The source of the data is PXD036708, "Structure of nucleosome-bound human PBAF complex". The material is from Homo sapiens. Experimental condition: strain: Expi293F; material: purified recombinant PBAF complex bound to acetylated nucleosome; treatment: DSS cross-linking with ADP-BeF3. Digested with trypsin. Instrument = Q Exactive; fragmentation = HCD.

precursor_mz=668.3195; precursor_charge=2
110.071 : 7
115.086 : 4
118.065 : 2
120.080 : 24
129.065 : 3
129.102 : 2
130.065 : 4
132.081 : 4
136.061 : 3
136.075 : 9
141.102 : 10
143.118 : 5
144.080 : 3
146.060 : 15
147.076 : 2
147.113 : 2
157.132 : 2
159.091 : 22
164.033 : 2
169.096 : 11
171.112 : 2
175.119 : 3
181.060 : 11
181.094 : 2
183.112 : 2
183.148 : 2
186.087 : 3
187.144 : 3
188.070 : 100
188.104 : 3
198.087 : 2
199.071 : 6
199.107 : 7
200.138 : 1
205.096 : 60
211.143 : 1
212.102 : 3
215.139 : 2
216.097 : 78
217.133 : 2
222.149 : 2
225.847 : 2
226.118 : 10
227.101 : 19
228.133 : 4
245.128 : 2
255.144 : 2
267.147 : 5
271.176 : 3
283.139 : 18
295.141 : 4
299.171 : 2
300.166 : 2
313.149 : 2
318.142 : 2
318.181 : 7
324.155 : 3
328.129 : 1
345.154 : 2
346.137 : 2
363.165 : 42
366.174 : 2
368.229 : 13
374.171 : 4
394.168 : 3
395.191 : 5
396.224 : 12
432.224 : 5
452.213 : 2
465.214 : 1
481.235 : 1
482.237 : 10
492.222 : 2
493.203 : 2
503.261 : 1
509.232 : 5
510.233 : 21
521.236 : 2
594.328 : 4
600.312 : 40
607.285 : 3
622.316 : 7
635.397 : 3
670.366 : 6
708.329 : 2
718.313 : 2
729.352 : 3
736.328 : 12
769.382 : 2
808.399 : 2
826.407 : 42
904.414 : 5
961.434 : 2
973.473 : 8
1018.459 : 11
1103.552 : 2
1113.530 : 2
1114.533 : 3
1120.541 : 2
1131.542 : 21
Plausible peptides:
1. SQFFPEPAGGLW, probability 99%
Modified residues: none
Precursor error: -3.8 ppm
Matched intensity: 70%
Bonds covered: 10 of 11
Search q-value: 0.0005
Precursor neutral mass: 1334.624 Da
Residues the ladder does not order: S1-Q2
Peak identities: 120.08: immonium F; 129.07: internal AG; 141.10: internal PA-CO; 143.12: internal GL-CO; 159.09: immonium W; 169.10: internal PA; 171.11: internal GL; 186.09: internal AGG; 188.10: a2; 198.09: b2-H2O; 199.07: b2-NH3; 199.11: internal PE-CO; 205.10: y1; 216.10: b2; 217.13: internal FP-CO; 226.12: internal PAG; 227.10: internal PE; 228.13: internal GGL; 245.13: internal FP; 267.15: internal FF-CO; 283.14: internal PAGG; 295.14: internal FF; 299.17: internal AGGL; 318.18: y2; 324.16: internal PEP; 345.15: b3-H2O; 346.14: b3-NH3; 363.17: b3; 374.17: internal FPE; 395.19: internal PEPA; 396.22: internal PAGGL; 432.22: y4; 452.21: internal PEPAG; 482.24: a4; 492.22: b4-H2O; 493.20: b4-NH3; 503.26: y5; 509.23: internal PEPAGG; 510.23: b4; 521.24: internal FFPE; 600.31: y6; 607.29: b5; 708.33: a6; 718.31: b6-H2O; 729.35: y7; 736.33: b6; 808.40: y8-H2O; 826.41: y8; 904.41: b8; 961.43: b9; 973.47: y9; 1018.46: b10; 1103.55: a11; 1113.53: b11-H2O; 1114.53: b11-H2O 13C; 1120.54: y10; 1131.54: b11